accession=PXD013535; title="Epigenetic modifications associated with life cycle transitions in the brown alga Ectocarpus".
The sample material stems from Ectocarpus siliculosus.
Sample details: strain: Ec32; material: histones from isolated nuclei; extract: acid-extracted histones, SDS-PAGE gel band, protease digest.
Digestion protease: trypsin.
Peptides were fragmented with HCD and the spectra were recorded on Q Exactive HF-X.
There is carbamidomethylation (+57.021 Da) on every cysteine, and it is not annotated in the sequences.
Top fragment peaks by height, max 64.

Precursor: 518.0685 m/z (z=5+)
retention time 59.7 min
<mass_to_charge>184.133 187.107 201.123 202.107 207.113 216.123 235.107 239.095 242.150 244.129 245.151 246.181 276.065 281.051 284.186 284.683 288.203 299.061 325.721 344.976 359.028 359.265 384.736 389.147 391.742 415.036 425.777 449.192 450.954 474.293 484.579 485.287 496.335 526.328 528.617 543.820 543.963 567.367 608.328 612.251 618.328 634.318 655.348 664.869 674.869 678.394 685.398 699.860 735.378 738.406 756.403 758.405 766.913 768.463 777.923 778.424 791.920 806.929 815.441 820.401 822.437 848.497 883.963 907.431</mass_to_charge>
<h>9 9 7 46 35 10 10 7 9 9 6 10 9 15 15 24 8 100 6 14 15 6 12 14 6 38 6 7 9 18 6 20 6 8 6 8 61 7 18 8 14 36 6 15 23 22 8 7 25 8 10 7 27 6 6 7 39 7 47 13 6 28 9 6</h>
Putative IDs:
  AYAEHLKNTGRVELPSWCDLVK [high]
Mods: only the fixed ones; Molecular formula: C115H180N32O34S; Precursor error: +0.0 ppm; Matched intensity: 22%; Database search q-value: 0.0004; Order not fixed by the main ion series: A1-Y2, A3-E13, V21-K22
Annotation:
207.113 a2
235.107 b2
246.181 y2
359.265 y3
389.147 int(CDL)
474.293 y4
634.318 y5
735.378 b13²⁺
791.920 b14²⁺
820.401 y6
883.963 b16²⁺
907.431 y7